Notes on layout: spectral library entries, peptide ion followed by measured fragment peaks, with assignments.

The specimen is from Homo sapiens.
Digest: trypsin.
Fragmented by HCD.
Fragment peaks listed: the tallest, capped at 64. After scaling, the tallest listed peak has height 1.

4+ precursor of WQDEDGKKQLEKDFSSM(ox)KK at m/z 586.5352
110.071|0.095
120.081|0.060 = Imm-F
129.102|0.460 = y_1-H2O
130.065|0.166
130.086|0.091 = y_1-NH3
132.080|0.359
147.112|0.148 = y_1
158.059|0.109
159.091|0.855 = Imm-W
170.059|1.000
185.091|0.055
187.086|0.096
198.057|0.079
204.112|0.105
217.081|0.057
217.136|0.155
279.081|0.063
298.116|0.141 = b_2-NH3
315.143|0.080 = b_2
372.189|0.062 = y_6++
394.107|0.075
509.273|0.054 = y_4
517.269|0.125
532.304|0.067 = y_5-CH4SO
557.298|0.161 = y_14+++
557.961|0.058
566.530|0.054
571.275|0.070
571.522|0.059
578.023|0.210
578.264|0.261
582.279|0.244 = parent-NH3++++
582.529|0.299 = parent-NH3++++ isotope
582.778|0.257 = parent-NH3++++ 2nd isotope
588.355|0.157
596.304|0.167 = y_5
614.808|0.054
638.653|0.056 = y_16+++
655.661|0.073
671.325|0.098
676.999|0.312 = y_17+++
679.361|0.076
692.679|0.112
693.009|0.161
699.332|0.059
708.008|0.111
711.366|0.122
713.681|0.115
714.009|0.557
719.687|0.101 = y_18+++
720.018|0.184 = y_18+++ isotope
732.343|0.083
742.372|0.077
742.885|0.102 = y_12++
743.374|0.142 = y_6
777.429|0.073
781.416|0.144
785.391|0.085
785.895|0.116
794.396|0.078 = y_7-CH4SO
858.396|0.144 = y_7
893.466|0.055
896.440|0.090
986.490|0.055 = y_8
Match confidence: 99%